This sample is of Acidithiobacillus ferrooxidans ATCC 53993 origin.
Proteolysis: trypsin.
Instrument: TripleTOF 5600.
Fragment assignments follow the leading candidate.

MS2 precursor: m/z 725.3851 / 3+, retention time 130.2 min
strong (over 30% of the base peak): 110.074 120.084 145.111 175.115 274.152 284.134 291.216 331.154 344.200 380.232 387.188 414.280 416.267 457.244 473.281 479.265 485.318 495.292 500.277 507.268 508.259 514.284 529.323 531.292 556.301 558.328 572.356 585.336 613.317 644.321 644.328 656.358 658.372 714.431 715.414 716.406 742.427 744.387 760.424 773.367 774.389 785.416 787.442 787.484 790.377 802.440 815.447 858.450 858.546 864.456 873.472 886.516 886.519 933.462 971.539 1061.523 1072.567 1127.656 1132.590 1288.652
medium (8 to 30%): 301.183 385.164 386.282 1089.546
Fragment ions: y3 +LQR at 416.27, y6 +EEL at 787.44, y8 +LA at 971.54, y11 +EST at 1288.65, b2 +[+144.1021]-QA at 344.20, b3 +Y at 507.27, b4 +H at 644.33, b5 +E at 773.37, b5(2+) at 387.19, b7(2+) +LE at 508.26, a3 at 479.27, imm(H) at 110.07, cleaved tag at 145.11
Ranking:
#1 [+144.1021]-QAYHELESTLAEELLQR | 90%
Mods: an iTRAQ 4-plex tag on the N-terminus
Calculated monoisotopic mass: 2173.1137 Da
Bonds covered: 9 of 16
Source protein: Restriction endonuclease (DN052_12140, A0A2W1K0U8)
Protein positions: 140-156
Organism: Acidithiobacillus ferrooxidans
Order taken from the database: Q1-A2, S8-T9, L10-A11, E12-L14, L15-R17